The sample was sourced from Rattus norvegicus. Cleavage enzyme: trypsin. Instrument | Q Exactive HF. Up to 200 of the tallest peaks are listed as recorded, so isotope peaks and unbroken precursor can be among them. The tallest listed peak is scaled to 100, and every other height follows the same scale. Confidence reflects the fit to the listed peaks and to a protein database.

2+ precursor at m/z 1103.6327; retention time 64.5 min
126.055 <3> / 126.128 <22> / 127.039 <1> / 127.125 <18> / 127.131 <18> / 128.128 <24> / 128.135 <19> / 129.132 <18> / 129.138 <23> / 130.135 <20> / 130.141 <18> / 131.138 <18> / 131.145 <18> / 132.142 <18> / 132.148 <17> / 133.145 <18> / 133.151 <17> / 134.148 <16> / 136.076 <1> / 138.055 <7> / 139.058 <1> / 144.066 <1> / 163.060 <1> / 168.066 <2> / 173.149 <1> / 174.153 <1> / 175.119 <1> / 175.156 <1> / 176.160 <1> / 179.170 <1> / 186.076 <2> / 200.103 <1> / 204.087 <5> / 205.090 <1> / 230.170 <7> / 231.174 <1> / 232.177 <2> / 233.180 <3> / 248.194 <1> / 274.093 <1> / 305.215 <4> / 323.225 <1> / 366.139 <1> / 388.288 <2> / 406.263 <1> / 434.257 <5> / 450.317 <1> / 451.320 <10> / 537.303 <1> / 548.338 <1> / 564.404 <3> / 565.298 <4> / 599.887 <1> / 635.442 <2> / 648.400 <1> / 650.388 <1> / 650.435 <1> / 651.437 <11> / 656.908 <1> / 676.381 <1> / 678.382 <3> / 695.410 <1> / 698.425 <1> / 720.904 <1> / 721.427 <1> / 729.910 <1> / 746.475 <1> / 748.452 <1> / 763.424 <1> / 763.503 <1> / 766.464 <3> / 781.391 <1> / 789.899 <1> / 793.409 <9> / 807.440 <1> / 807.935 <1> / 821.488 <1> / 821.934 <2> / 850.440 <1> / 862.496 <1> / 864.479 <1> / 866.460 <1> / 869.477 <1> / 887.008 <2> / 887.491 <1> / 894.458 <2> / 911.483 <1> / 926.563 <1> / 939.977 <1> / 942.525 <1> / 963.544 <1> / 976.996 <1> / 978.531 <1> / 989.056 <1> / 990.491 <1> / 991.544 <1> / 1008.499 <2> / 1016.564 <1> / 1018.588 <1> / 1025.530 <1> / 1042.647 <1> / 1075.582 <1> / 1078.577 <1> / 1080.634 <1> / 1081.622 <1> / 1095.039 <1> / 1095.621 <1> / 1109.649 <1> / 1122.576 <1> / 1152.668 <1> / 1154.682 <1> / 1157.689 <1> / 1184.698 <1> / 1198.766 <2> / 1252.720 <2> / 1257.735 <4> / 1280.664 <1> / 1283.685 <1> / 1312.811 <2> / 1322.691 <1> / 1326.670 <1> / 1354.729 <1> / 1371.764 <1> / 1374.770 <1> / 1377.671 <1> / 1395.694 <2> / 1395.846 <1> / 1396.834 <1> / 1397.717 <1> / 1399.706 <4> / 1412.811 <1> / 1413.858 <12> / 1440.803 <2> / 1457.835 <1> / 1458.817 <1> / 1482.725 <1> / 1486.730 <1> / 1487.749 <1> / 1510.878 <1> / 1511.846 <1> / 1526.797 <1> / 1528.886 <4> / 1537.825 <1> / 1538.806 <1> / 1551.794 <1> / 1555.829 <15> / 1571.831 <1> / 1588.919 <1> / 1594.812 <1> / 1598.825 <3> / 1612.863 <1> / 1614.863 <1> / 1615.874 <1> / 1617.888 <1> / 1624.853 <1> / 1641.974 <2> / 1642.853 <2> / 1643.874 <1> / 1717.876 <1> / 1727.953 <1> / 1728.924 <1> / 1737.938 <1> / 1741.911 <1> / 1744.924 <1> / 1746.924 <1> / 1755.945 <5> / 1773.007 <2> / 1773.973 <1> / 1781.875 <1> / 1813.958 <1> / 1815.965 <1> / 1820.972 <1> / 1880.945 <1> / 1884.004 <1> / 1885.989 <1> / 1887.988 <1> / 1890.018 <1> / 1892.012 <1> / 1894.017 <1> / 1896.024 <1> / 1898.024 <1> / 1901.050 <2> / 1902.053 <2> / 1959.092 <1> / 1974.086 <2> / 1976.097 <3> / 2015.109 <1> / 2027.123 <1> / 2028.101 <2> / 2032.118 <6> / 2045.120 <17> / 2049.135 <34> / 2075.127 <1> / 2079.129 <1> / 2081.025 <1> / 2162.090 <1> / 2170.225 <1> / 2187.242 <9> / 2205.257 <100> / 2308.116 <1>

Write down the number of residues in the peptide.
Number of residues: 11.

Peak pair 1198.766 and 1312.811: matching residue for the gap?
They sit 114.045 apart, and that matches asparagine (N) (residue mass 114.043).

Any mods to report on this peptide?
Yes. What should be reported: a TMTpro tag on the N-terminus, a TMTpro tag on K7 and a TMTpro tag on K11.

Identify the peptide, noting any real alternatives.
{"(tmtpro)-EMLDTNK(tmtpro)DSLK(tmtpro)": "99%"}

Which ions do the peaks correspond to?
reporter 128.128; reporter 129.138; reporter 126.128; reporter 130.135; reporter 128.135; reporter 131.138; reporter 130.141; reporter 131.145; reporter 127.125; reporter 133.145; reporter 127.131; reporter 129.132; reporter 132.142; reporter 132.148; reporter 133.151; reporter 134.148; b8 1555.829; y7 1413.858; y3 651.437; y1 451.320; b4 793.409; b1 434.257; b10 1755.945; y8 1528.886; tag ion 305.215; b2 565.298; y2 564.404; b3 678.382; y4 766.464; y10 1773.007; y6 1312.811; b7 1440.803; y10++ 887.008; b6 1008.499; b9 1642.853; y5 1198.766; b9++ 821.934; b5 894.458; y9 1641.974; a10 1727.953; int(DTNK(tmtpro)) 763.424; a9 iso1 1615.874; y9++ 821.488; b10-H2O 1737.938; a7 1412.811; a1 406.263; a9 1614.863; a2 537.303; b7++ 720.904; b9-H2O 1624.853; y7-H2O 1395.846; a3 650.388; y6++ 656.908; y5++ 599.887; b8-NH3 1538.806; y8-NH3 1511.846; y4-H2O 748.452; b8-H2O 1537.825; b10-H2O++ 869.477; b6-H2O 990.491; y8-H2O 1510.878; y6-NH3++ 648.400; y7-H2O++ 698.425; a5 866.460

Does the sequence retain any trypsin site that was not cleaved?
The missed-cleavage count is 1, with no cut after K7.

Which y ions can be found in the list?
y1, y2, y3, y4, y5, y6, y7, y8, y9 and y10.